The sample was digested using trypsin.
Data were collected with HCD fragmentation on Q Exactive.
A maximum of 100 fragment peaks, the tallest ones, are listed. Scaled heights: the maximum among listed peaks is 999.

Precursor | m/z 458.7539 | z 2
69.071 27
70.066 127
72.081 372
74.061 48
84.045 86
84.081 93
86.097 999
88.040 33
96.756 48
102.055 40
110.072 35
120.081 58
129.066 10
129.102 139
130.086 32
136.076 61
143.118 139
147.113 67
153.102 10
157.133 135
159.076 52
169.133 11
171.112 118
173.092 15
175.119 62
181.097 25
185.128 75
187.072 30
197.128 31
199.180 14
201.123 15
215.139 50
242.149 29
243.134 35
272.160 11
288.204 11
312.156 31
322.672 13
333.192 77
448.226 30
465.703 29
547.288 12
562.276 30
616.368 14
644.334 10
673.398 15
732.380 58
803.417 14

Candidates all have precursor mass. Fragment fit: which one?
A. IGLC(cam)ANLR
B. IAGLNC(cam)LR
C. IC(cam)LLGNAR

Choose B, IAGLNC(cam)LR.

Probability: 99%
Peak labels:
imm. L/I: 86.10
internal AG: 129.07
internal GL-CO: 143.12
a2: 157.13
internal GL: 171.11
y1: 175.12
b2: 185.13
b3: 242.15
y2: 288.20
y4: 562.28
y6: 732.38
y7: 803.42